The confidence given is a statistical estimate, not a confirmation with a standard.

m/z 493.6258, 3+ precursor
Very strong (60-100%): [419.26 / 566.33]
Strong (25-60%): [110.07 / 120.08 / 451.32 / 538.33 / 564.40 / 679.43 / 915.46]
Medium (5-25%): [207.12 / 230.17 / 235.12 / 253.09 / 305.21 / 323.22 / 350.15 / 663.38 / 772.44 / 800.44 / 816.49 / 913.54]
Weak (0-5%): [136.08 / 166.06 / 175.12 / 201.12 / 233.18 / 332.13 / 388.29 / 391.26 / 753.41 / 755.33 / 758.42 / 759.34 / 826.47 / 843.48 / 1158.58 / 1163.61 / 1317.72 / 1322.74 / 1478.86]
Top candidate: (tmtpro)-NFPHDIK(tmtpro) (confidence 99%)
Modifications: a TMTpro tag on the N-terminus and a TMTpro tag on K7; Molecular formula: C56[13C]14H109N13[15N]4O17; Bonds covered: 6 of 6; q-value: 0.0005; From protein: Synembryn (RIC8A, A0A9F5MRS4); Protein's organism: Python bivittatus; Precursor neutral mass: 1477.856 Da; Stretches of unproven order: none
Explained peaks:
451.32 → y1
564.40 → y2
679.43 → y3
816.49 → y4
913.54 → y5
419.26 → b1
566.33 → b2
663.38 → b3
800.44 → b4
915.46 → b5
391.26 → a1
538.33 → a2
772.44 → a4
1478.86 → parent
207.12 → PH-28 internal
235.12 → PH internal
253.09 → HD internal
350.15 → PHD internal
110.07 → immonium H
120.08 → immonium F
305.21 → tag ion

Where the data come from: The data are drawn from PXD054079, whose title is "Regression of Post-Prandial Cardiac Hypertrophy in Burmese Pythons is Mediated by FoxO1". The sample was prepared from Python bivittatus. Experimental condition: material: heart ventricle tissue; mixed: pooled feeding timepoints (TMT multiplex). Proteolytic enzyme: trypsin. MS instrument: Q Exactive HF-X. The software merged each recognised isotope cluster into one peak at charge 1.